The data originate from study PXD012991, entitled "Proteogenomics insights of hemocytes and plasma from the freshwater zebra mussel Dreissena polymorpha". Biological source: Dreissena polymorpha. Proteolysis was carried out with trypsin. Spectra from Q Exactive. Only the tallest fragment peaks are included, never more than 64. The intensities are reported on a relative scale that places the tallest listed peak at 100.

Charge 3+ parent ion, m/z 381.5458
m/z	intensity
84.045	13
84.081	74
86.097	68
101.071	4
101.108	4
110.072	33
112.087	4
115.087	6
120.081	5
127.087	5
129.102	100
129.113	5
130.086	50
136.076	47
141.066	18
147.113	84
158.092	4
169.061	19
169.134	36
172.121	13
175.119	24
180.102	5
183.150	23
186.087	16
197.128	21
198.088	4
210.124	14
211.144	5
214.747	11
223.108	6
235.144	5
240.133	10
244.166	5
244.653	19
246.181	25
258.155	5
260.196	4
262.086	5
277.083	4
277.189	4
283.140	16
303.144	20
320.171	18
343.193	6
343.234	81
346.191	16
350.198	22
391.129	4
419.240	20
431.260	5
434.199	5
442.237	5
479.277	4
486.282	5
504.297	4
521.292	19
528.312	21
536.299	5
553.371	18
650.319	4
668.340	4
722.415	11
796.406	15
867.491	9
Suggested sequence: ANM[Oxidation]EKPIPVK
Certainty: very strong, 99%
Mods: oxidation on M3 | Elemental formula: C50H87N13O15S | Theoretical neutral mass: 1141.6165 Da | Cleavages seen: 6 of 9 | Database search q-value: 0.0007 | Source protein: Ribosomal protein L3 (DPMN_024036, A0A9D4LP06) | Measured neutral mass: 1141.616 Da
Interpreted peaks:
- imm. E-H2O, 84.05
- imm. K-NH3, 84.08
- imm. L/I, 86.10
- imm. K, 101.11
- y1-H2O, 129.10
- y1-NH3, 130.09
- y1, 147.11
- a2, 158.09
- b2-NH3, 169.06
- y3^2, 172.12
- b2, 186.09
- y2, 246.18
- y5^2, 277.19
- y3, 343.23
- internal NM[Oxidation]E, 391.13
- y8^2, 479.28
- y9-CH4SO^2, 504.30
- y9^2, 536.30
- y5, 553.37